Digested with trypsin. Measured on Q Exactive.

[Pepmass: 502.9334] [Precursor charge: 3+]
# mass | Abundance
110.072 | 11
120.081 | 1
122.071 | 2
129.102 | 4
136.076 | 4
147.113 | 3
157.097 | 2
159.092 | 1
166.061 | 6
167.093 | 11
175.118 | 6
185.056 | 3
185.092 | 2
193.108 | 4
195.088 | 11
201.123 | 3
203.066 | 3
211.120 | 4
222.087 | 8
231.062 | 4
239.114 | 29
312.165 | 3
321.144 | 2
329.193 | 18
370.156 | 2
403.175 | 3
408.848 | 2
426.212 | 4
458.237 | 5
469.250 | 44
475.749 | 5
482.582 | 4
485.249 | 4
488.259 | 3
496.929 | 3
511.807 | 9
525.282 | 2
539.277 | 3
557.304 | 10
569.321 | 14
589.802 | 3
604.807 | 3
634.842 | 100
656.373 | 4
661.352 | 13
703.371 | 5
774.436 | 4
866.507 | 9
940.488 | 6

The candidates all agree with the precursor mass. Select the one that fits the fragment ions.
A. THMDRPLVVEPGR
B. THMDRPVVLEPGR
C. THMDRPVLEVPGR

THMDRPLVVEPGR (A). Compare the matched b and y ions: 17 for A, 13 for B and 13 for C.

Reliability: confident
Explained peaks:
634.84 → y(11)++
469.25 → y(12)+++
239.11 → b(2)+
329.19 → y(3)+
569.32 → y(10)++
110.07 → H immonium
557.30 → y(5)+
511.81 → y(9)++
866.51 → y(8)+
175.12 → y(1)+
458.24 → y(4)+
475.75 → b(8)++
703.37 → y(12)++
211.12 → a(2)+
426.21 → b(7)++
656.37 → y(6)+
312.17 → y(3)-NH3+
403.18 → internal MDR
496.93 → parent-H2O+++
589.80 → b(10)++
321.14 → b(5)++
370.16 → b(3)+
525.28 → b(9)++